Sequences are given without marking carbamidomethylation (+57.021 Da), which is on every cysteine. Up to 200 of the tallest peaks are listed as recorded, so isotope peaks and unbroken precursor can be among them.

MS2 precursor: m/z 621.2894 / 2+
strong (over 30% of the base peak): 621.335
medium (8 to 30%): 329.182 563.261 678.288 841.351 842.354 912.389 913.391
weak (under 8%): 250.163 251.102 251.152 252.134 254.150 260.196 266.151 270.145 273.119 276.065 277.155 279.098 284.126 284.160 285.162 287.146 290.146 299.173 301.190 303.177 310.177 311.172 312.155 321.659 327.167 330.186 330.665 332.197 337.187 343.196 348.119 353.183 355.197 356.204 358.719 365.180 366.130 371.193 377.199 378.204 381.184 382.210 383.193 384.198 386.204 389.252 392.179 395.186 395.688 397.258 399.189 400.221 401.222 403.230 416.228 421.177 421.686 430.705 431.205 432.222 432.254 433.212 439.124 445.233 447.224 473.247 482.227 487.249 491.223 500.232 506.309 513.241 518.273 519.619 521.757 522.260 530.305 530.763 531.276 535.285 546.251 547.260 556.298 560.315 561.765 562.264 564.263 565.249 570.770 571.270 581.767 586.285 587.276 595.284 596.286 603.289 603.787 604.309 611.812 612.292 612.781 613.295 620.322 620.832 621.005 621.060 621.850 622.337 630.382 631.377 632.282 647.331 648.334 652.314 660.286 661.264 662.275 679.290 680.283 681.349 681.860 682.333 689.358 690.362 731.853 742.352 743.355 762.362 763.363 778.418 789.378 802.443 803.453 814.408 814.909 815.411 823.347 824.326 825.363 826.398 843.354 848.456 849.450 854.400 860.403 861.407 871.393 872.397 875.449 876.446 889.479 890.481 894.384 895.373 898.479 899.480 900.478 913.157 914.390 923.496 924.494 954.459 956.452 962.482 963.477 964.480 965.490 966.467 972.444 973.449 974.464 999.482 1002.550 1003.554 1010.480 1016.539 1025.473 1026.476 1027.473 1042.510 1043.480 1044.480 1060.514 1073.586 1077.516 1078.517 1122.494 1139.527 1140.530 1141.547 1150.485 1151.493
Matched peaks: 252.134 (b3-H2O), 270.145 (b3), 303.177 (y2), 343.196 (a4), 353.183 (b4-H2O), 371.193 (b4), 399.189 (int PATE), 432.222 (y3), 482.227 (b5-H2O), 500.232 (b5), 513.241 (y8-H2O²⁺), 561.765 (y9-H2O²⁺), 562.264 (y9-H2O²⁺ iso1), 570.770 (y9²⁺), 571.270 (y9²⁺ iso1), 595.284 (y4), 596.286 (y4 iso1), 612.292 (parent-H2O²⁺), 612.781 (parent-NH3²⁺), 742.352 (y5), 743.355 (y5 iso1), 871.393 (y6), 872.397 (y6 iso1), 972.444 (y7), 973.449 (y7 iso1), 1025.473 (y8-H2O), 1026.476 (y8-H2O iso1), 1027.473 (y8-H2O iso2), 1043.480 (y8), 1044.480 (y8 iso1), 1140.530 (y9)
ID: TPATEFYEQR (fairly high)
Formula: C55H80N14O19
Theoretical neutral mass: 1240.5724 Da
Share of listed intensity explained: 19%
Backbone bonds with an ion: 8 of 9
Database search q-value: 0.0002
Order taken from the database: Q9-R10
Probably co-isolated: HLGHQSEALSIEQGSLR (3+), giving 251.152 (b2), 432.254 (y4), 445.233 (b4), 560.315 (y5), 689.358 (y6), 802.443 (y7), 860.403 (b8), 889.479 (y8), 1060.514 (b10)

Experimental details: In terms of species, the sample is from Myxococcus xanthus DK 1622. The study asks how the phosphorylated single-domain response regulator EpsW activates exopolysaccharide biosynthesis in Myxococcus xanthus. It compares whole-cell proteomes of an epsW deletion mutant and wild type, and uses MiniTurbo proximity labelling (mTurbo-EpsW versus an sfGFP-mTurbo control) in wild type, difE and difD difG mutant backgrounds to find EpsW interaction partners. Recorded for this sample: strain: DK1622 background; material: cells. The peptides result from digestion with trypsin. Fragmentation was carried out by HCD, with Orbitrap Exploris 480 as the instrument.